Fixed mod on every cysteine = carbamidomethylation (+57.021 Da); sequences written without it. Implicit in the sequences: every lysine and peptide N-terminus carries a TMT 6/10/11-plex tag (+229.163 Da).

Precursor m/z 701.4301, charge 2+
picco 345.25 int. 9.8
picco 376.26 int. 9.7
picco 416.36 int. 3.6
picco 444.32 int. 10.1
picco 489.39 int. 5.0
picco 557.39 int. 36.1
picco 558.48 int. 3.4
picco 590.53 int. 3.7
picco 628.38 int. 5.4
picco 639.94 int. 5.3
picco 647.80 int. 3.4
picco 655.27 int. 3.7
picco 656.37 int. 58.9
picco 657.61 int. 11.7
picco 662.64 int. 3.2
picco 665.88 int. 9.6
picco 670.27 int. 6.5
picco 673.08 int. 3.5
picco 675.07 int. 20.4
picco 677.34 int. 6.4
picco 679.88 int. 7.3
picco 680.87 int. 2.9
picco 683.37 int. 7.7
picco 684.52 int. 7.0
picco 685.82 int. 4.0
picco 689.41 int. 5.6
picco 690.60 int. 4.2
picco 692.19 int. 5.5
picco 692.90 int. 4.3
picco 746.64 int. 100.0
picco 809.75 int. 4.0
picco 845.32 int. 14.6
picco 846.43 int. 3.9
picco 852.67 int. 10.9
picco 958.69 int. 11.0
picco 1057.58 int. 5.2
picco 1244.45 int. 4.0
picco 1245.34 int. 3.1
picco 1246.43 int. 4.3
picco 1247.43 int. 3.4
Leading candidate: DVLVPCLK, firm
Chemical formula: C58[13C]8H114N12[15N]2O16S | Calculated monoisotopic mass: 1400.8467 Da | Backbone bonds with an ion: 6 of 7 | Protein: Next to BRCA1 gene 1 protein (NBR1, Q14596) | Protein positions: 428-435 | Protein's organism: Homo sapiens | Neutral mass: 1400.846 Da | Order not shown by the fragments: P5-C6
Annotated peaks:
345.25: b1
376.26: y1
416.36: a2
444.32: b2
489.39: y2
557.39: b3
558.48: b3 M+1
628.38: a4
656.37: b4
746.64: y4
845.32: y5
846.43: y5 M+1
958.69: y6
1057.58: y7

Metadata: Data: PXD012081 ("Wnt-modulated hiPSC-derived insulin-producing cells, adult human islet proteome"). Species: Homo sapiens. Recorded for this sample: run type: fraction series; material: hiPSC-derived pancreatic endocrine cells and adult pancreatic islets (mixed in TMT pool); extract: basic pH reversed-phase peptide fraction. Digested with trypsin. Instrument used: Orbitrap Fusion. Fragmentation used: CID. Fragments were measured at unit resolution, so match them within 0.5 m/z.